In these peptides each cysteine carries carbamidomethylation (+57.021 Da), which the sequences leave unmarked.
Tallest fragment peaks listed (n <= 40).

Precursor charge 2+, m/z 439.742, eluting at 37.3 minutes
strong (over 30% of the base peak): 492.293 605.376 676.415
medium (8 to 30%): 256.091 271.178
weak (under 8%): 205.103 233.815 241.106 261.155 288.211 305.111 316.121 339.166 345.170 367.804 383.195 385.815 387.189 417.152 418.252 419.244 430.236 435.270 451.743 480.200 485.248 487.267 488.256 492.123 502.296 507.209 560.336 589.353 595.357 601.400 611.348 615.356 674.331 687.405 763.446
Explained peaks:
| m/z | ion |
|---|---|
| 492.293 | y4 |
| 605.376 | y5 |
| 763.446 | y7 |
| 387.189 | b4 |
| 256.091 | b3-H2O |
Possible sequences: {"DTGLLFGR": 0.80, "other": 0.20}

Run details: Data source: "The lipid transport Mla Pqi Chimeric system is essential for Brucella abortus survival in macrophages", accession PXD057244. Organism: Brucella abortus. Sample conditions: material: cell lysate; extract: Strep-tag affinity pull-down of MpcA (MagStrep XT beads). Peptides were produced with trypsin as the protease. Acquisition was done on timsTOF Pro.